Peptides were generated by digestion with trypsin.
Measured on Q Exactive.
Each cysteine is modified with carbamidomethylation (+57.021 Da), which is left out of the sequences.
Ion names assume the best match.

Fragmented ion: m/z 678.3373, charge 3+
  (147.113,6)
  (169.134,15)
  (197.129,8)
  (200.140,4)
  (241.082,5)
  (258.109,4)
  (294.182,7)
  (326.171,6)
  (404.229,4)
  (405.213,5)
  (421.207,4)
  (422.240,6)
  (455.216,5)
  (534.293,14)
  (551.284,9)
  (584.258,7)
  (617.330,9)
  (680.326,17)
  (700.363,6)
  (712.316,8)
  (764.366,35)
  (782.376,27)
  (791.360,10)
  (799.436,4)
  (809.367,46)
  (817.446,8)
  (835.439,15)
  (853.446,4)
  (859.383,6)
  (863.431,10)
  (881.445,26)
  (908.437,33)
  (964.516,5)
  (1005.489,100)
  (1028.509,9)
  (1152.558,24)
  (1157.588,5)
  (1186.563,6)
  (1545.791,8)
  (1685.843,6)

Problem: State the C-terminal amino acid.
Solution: Lysine, K.

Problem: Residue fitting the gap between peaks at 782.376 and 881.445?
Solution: Peak-to-peak difference 99.069; matches valine (V), residue mass 99.068.

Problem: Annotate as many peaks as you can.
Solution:
- 1005.49: y(8)
- 809.37: y(6)
- 764.37: b(6)-H2O
- 908.44: y(7)
- 782.38: b(6)
- 881.45: b(7)
- 1152.56: y(9)
- 680.33: y(5)
- 169.13: internal-PV-CO
- 534.29: b(4)
- 863.43: b(7)-H2O
- 791.36: y(6)-H2O
- 551.28: y(4)
- 617.33: b(5)-CH4SO
- 1028.51: b(8)
- 712.32: internal-PVEEEQ
- 197.13: internal-PV
- 817.45: b(7)-CH4SO
- 294.18: y(2)
- 584.26: internal-PVEEE
- 147.11: y(1)
- 326.17: internal-PVE
- 422.24: y(3)
- 455.22: internal-PVEE
- 405.21: y(3)-NH3
- 964.52: b(8)-CH4SO
- 404.23: y(3)-H2O
- 258.11: internal-EQ
- 421.21: b(3)
- 853.45: a(7)

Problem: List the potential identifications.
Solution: KYELM[Oxidation]TVFPVEEEQFK
Reliability: 99%
Also possible: none found

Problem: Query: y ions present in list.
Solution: y1, y2, y3, y4, y5, y6, y7, y8 and y9.

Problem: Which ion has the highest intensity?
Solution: m/z 1005.489 represents y(8), namely the last 8 residues (PVEEEQFK), charge 1+.

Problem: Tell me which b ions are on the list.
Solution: b3, b4, b6, b7 and b8.

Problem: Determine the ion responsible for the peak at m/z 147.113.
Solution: The ion at m/z 147.113 is y(1), corresponding to the last residue (K), charge 1+.